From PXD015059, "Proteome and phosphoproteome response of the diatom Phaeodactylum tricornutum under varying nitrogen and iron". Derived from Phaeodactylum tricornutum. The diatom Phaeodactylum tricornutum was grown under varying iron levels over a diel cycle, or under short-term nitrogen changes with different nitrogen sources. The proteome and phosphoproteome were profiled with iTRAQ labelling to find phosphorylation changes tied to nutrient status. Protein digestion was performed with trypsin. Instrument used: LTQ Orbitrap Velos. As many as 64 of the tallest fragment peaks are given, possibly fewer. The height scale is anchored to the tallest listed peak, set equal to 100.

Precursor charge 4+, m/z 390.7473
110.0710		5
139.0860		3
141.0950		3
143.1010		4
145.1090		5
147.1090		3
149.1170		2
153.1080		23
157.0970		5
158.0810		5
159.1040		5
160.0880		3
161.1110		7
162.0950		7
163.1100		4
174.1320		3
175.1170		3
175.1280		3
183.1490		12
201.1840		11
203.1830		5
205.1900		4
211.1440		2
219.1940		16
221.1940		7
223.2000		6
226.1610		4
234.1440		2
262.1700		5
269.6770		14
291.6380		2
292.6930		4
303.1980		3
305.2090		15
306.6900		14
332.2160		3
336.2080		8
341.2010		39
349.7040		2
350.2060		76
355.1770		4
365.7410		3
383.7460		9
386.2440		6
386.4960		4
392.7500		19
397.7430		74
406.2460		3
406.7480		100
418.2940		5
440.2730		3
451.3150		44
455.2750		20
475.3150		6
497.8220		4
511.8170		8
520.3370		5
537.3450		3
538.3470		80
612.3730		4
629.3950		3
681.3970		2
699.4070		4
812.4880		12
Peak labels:
451.3150: y1 +K[+304.2054]
226.1610: y1²⁺
538.3470: y2 +S
269.6770: y2²⁺
418.2940: b1 +[+304.2054]-I
475.3150: b2 +G
612.3730: b3 +H
306.6900: b3²⁺
699.4070: b4 +S
350.2060: b4²⁺
812.4880: b5 +L
406.7480: b5²⁺
455.2750: b6²⁺ +P
511.8170: b7²⁺ +I
520.3370: y2-H2O
365.7410: y4-H2O²⁺
681.3970: b4-H2O
341.2010: b4-H2O²⁺
397.7430: b5-H2O²⁺
386.2440: precursor-H2O⁴⁺
183.1490: internal LP-CO
211.1440: internal LP
110.0710: imm H
305.2090: tag ion
386.4960: precursor-H2O⁴⁺ 13C
Leading candidate: [+304.2054]-IGHSLPISK[+304.2054] (high, 99%)
Formula: C57[13C]14H122N18[15N]2O18 | Intensity explained: 72% | Bonds covered: 8 of 8 | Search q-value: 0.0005 | Precursor neutral mass: 1558.960 Da | Order not shown by the fragments: none